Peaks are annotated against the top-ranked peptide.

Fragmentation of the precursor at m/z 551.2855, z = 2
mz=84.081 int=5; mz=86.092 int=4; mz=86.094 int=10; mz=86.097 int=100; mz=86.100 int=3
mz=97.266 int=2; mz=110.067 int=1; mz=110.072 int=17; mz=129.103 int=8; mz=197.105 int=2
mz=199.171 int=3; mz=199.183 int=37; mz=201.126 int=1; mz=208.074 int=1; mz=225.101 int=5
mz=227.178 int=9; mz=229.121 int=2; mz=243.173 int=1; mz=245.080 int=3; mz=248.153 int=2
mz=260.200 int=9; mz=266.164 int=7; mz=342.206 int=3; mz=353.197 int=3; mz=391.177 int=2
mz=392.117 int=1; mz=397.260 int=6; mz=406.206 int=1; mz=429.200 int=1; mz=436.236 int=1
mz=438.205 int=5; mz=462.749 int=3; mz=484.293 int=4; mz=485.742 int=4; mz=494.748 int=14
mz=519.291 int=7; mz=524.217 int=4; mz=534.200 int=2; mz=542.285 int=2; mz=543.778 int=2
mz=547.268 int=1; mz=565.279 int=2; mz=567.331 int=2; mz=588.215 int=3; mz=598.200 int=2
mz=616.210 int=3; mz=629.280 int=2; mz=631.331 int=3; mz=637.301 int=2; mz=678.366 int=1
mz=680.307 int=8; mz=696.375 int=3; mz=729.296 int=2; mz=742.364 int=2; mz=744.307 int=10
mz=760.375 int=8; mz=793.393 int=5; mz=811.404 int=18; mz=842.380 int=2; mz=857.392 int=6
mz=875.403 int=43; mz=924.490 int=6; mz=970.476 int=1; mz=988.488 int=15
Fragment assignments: [(260.200, "y2 +KL"), (397.260, "y3 +H"), (484.293, "y4 +S"), (631.331, "y5 +M[Oxidation]"), (760.375, "y6 +E"), (875.403, "y7 +D"), (438.205, "y7++"), (988.488, "y8 +L"), (494.748, "y8++"), (227.178, "b2 +IL"), (342.206, "b3 +D"), (842.380, "b7"), (970.476, "b8 +K"), (485.742, "b8++"), (243.173, "y2-NH3"), (567.331, "y5-CH4SO"), (696.375, "y6-CH4SO"), (742.364, "y6-H2O"), (811.404, "y7-CH4SO"), (857.392, "y7-H2O"), (406.206, "y7-CH4SO++"), (429.200, "y7-H2O++"), (924.490, "y8-CH4SO"), (462.749, "y8-CH4SO++"), (199.183, "a2"), (519.291, "p-CH4SO++"), (542.285, "p-H2O++"), (197.105, "SH-CO internal"), (201.126, "LD-CO internal"), (225.101, "SH internal"), (229.121, "LD internal"), (245.080, "DE internal"), (266.164, "HK internal"), (353.197, "SHK internal"), (392.117, "DEM[Oxidation] internal"), (84.081, "imm. K-NH3"), (86.097, "imm. L/I"), (110.072, "imm. H")]
Ranking:
* ILDEM[Oxidation]SHKL [99%]
Calculated monoisotopic mass: 1100.5536 Da | Matched intensity: 81% | Backbone bonds with an ion: 8 of 8 | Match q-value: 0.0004 | Protein: Dihydroxyacetone phosphate acyltransferase (GNPAT, O15228) | Species: Homo sapiens | Precursor neutral mass: 1100.556 Da

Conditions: The specimen is from Homo sapiens. Sample details: run type: fraction series; strain: SK-N-MC expressing HLA-A*02:01; material: cells; health: Ewing sarcoma; treatment: interferon gamma; dose: 100 IU/mL; time: 24 h; extract: HLA class I peptides (bb7.2 immunoprecipitation); fraction: 7. No digest: the peptides were measured without adding a protease. Spectra were recorded on Orbitrap Fusion using HCD fragmentation.